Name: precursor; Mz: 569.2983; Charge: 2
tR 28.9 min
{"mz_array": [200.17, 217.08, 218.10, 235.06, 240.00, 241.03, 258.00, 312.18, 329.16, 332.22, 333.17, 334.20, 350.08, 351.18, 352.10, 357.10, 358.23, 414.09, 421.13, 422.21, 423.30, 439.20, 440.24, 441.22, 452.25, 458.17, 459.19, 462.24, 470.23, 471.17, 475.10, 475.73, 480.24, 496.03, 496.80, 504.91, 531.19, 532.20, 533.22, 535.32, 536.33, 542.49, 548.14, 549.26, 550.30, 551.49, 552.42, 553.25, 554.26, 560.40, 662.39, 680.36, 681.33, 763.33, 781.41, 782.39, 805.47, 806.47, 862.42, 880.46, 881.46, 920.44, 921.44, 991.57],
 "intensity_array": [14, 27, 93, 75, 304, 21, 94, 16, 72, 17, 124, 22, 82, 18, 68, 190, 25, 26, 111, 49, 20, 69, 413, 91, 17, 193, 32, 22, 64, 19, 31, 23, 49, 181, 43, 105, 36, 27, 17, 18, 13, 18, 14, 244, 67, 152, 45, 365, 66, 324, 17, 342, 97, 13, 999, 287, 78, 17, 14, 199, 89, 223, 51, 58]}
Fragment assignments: y2 +AK = 218.10; y3 +D = 333.17; y4 +H = 470.23; y6 +LP = 680.36; y7 +T = 781.41; y8 +V = 880.46; y9^2 +Q = 504.91; b2 +[Acetyl]-SQ = 258.00; b3 +V = 357.10; b4 +T = 458.17; b7 +LPH = 805.47; b8 +D = 920.44; y5-H2O = 549.26; y6-H2O = 662.39; b2-H2O = 240.00; b4-H2O = 440.24; b5-H2O = 553.25; a3 = 329.16; precursor-H2O^2 = 560.40; b3 13C = 358.23; b4 13C = 459.19; y4 13C = 471.17; y6 13C = 681.33; y7 13C = 782.39; b7 13C = 806.47; y8 13C = 881.46; b8 13C = 921.44
Best hit: [Acetyl]-SQVTLPHDAK (99%)
Mods: acetylation on the N-terminus
Molecular formula: C49H80N14O17
Error: -0.5 ppm
Share of listed intensity explained: 75%
Source protein: Probable cobalt-precorrin-6B C(15)-methyltransferase (decarboxylating) (cbiT, A0A6C0UQV2)
Organism: Haloferax volcanii
Observed mass: 1136.582 Da
Order not shown by the fragments: L5-P6, A9-K10

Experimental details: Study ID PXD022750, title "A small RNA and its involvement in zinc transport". The sample was taken from Haloferax volcanii. Sample details: strain: H66; genotype: wild type; material: cells; extract: cytosolic fraction; medium: Hv-Ca medium with uracil; time: exponential phase (OD650 0.6-0.74). The proteins were cleaved with trypsin. Run on LTQ Orbitrap Velos, fragmented with CID. Fragment m/z values are accurate only to about 0.5.